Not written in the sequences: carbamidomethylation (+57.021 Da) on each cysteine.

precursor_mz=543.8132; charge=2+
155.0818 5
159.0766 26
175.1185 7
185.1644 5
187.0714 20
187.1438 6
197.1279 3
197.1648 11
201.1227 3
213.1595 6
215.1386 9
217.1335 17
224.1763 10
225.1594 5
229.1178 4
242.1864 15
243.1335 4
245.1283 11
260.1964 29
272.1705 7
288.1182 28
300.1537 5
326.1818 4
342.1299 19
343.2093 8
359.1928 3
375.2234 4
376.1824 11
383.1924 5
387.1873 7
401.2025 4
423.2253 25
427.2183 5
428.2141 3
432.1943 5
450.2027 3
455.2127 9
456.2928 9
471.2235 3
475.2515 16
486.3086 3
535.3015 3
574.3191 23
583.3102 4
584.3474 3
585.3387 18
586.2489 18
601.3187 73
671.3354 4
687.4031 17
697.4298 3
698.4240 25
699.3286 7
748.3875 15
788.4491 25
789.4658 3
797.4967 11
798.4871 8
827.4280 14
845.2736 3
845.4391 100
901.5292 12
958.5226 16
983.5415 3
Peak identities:
201.1227 → int. DI-CO
217.1335 → int. PF-CO
224.1763 → b2-H2O
225.1594 → b2-NH3
229.1178 → int. DI
242.1864 → b2
245.1283 → int. PF
260.1964 → y2
342.1299 → int. PED
375.2234 → y3
423.2253 → y7²⁺
455.2127 → int. PEDI
471.2235 → int. PFPE
486.3086 → b4
535.3015 → precursor-NH3²⁺
583.3102 → y5-H2O
586.2489 → int. PFPED
601.3187 → y5
748.3875 → y6
827.4280 → b7
845.4391 → y7
958.5226 → y8
Proposed peptide: KLPFPEDIK - high
Modifications: none
Chemical formula: C52H83N11O14
Theoretical neutral mass: 1085.6121 Da
Precursor error: -0.2 ppm
Intensity explained: 51%
Backbone bonds with an ion: 6 of 8
Protein: Homoserine kinase (thrB, O67332)
Neutral mass: 1085.612 Da
Order not fixed by the main ion series: P5-E6, I8-K9

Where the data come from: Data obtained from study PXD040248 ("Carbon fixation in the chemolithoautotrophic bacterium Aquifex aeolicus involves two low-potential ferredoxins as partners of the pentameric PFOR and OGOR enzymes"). Sampled organism(s): Aquifex aeolicus. Sample details: strain: VF5; material: cells; medium: SME mineral medium with H2/CO2 and thiosulfate; time: late exponential phase; extract: soluble fraction. Protease used: trypsin. Mass spectrometer: Q Exactive. Fragmentation method: HCD.